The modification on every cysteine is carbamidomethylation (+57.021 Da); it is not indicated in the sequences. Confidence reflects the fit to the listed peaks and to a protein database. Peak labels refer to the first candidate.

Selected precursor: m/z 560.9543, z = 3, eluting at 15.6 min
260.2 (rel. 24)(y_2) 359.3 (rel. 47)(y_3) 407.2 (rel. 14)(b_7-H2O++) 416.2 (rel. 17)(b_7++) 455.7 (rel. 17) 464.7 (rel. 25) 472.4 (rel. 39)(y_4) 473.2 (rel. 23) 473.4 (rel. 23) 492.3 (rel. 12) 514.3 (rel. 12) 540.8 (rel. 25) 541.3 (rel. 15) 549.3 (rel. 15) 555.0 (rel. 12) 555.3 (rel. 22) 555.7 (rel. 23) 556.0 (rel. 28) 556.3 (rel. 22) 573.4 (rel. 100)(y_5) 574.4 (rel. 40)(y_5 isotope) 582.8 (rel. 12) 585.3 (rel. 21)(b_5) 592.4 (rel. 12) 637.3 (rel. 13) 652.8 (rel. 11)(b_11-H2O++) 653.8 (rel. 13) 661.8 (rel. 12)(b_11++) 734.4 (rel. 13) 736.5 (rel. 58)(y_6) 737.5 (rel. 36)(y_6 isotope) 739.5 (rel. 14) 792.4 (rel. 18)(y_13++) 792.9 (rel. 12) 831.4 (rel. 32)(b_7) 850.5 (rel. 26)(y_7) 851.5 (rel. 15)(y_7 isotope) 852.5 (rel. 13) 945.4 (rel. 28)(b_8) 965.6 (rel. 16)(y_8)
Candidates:
#1 PTKEEMDNYTLVLK	almost certain
PTMs: none
Molecular formula: C74H121N17O25S
Mass error: -1.8 ppm
Share of listed intensity explained: 60%
From protein: Putative Xaa-Pro aminopeptidase FRA1 (FRA1, Q07825)
Residues: 572-585
Precursor neutral mass: 1679.841 Da

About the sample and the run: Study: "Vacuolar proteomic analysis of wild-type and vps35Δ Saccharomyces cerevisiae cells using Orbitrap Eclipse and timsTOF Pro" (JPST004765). The biological material was derived from Saccharomyces cerevisiae. Vacuoles isolated from stationary-phase yeast cells; label-free LC-MS/MS acquired on Orbitrap Eclipse and timsTOF Pro for cross-validation. Conditions of this sample: strain: BY4741; material: isolated vacuoles; genotype: vps35 deletion; time: stationary phase. Digestion protease: trypsin. Low-resolution MS/MS; allow 0.5 m/z on fragment masses.